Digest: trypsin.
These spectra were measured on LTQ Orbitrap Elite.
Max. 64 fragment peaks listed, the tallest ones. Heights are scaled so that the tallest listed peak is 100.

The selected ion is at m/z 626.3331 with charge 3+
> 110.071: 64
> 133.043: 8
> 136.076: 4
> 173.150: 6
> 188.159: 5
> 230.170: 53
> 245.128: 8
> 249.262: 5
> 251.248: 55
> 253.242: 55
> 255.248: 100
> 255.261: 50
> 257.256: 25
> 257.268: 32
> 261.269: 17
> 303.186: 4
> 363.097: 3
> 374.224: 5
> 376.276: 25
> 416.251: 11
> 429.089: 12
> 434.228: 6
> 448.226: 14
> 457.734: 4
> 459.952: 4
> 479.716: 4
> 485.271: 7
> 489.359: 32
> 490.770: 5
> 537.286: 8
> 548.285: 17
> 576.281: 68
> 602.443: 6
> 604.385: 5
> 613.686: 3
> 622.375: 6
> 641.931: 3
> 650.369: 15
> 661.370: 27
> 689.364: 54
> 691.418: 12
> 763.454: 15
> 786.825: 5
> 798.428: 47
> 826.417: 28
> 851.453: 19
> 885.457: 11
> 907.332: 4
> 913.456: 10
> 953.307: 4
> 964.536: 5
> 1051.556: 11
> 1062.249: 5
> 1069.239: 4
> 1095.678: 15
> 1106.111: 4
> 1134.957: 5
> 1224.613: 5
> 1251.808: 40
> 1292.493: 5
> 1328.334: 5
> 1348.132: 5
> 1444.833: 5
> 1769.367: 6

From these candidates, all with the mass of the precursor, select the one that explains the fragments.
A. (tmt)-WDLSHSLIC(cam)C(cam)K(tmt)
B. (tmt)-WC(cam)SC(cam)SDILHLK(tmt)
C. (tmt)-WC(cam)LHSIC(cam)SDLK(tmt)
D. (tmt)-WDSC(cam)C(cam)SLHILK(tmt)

The answer is C. Matched b and y ions: 2 for A, 4 for B, 12 for C and 4 for D.

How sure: 99%
Marked peaks: 110.071 Imm-H; 133.043 Imm-C(cam); 230.170 cleaved tag; 363.097 internal C(cam)SD; 376.276 y1; 416.251 b1; 448.226 b5-H2O^2+; 489.359 y2; 548.285 a2; 576.281 b2; 604.385 y3; 661.370 a3; 689.364 b3; 691.418 y4; 798.428 a4; 826.417 b4; 851.453 y5; 885.457 a5; 913.456 b5; 964.536 y6; 1051.556 y7